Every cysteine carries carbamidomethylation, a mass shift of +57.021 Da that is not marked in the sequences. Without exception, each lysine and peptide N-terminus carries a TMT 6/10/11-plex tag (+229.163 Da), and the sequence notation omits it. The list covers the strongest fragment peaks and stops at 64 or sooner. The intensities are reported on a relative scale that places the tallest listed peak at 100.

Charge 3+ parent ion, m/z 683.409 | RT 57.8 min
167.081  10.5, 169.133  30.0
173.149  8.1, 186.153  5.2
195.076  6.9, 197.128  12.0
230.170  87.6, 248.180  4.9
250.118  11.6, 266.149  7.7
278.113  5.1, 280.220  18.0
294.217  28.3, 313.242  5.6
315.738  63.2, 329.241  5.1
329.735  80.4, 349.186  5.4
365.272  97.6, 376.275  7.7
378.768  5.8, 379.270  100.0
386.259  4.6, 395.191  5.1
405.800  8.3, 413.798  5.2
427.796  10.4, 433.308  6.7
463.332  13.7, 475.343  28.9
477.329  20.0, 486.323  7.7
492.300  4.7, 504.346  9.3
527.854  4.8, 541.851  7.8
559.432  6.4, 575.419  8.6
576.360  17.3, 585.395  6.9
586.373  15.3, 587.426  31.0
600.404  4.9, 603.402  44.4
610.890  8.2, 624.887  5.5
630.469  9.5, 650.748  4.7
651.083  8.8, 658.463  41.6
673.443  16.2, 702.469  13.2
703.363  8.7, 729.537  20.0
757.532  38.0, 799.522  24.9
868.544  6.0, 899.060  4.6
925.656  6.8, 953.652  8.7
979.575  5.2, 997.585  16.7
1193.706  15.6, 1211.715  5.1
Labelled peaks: 475.34 y2; 603.40 y3; 702.47 y4; 799.52 y5; 587.43 b1; 294.22 b1 2+; 658.46 b2; 329.74 b2 2+; 757.53 b3; 379.27 b3 2+; 427.80 b4 2+; 953.65 b5; 477.33 b5 2+; 541.85 b6 2+; 585.40 y3-H2O; 586.37 y3-NH3; 868.54 y6-H3PO4; 997.59 y7-H3PO4; 1193.71 y9-H3PO4; 576.36 b7-H3PO4 2+; 624.89 b8-H3PO4 2+; 559.43 a1; 630.47 a2; 729.54 a3; 925.66 a5; 650.75 prec-H3PO4 3+; 169.13 internal-VP-CO; 197.13 internal-VP; 486.32 internal-QK; 230.17 tag ion; 651.08 prec-H3PO4 3+ isotope
Leading candidate: KAVPVES[Phospho]PVQKV
Probability: 0.99
PTMs: phosphorylation on S7
Calculated mass: 2047.2051 Da
Explained intensity: 66%
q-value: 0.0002
Protein: Adenosine 3'-phospho 5'-phosphosulfate transporter 1 (SLC35B2, Q8TB61)
Protein positions: 421-432
Stretches of unproven order: K11-V12

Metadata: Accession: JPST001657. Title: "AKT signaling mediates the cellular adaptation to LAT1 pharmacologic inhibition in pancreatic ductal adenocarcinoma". Organism of origin: Homo sapiens. Digestion enzyme: trypsin. MS/MS acquired on Q Exactive.